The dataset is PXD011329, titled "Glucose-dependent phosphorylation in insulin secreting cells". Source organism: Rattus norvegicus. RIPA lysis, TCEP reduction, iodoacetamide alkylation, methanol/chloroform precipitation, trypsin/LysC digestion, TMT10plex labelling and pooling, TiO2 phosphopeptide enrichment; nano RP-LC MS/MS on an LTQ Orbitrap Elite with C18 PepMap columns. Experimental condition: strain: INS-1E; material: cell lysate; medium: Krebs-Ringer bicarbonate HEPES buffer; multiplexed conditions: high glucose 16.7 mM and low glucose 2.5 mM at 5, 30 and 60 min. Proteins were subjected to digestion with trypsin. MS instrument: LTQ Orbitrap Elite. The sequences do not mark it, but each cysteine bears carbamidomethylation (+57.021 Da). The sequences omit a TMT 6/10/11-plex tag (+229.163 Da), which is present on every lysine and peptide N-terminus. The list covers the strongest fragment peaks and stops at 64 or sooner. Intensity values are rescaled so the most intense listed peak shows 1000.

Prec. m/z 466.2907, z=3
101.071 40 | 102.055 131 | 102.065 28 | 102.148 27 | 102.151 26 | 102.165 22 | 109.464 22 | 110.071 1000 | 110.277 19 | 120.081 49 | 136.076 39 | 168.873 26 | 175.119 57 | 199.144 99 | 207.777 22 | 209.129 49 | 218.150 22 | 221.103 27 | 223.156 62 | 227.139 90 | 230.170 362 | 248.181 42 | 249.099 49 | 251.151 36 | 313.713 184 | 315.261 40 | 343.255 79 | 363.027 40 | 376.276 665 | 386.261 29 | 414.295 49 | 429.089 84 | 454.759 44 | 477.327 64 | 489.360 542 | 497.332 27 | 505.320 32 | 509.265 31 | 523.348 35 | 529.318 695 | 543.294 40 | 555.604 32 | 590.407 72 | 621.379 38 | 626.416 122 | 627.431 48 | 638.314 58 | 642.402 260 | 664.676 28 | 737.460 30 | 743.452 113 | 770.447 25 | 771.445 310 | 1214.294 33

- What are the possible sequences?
  IADLEHLK
Probability correct: 0.99
Close rivals: none found

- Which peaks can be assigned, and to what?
  102.055 [imm(E)], 110.071 [imm(H)], 223.156 [internal HL-CO], 230.170 [cleaved tag], 251.151 [internal HL], 313.713 [y3++], 315.261 [a1], 343.255 [b1], 376.276 [y1], 414.295 [b2], 454.759 [b6++], 489.360 [y2], 529.318 [b3], 626.416 [y3], 642.402 [b4], 743.452 [a5], 771.445 [b5]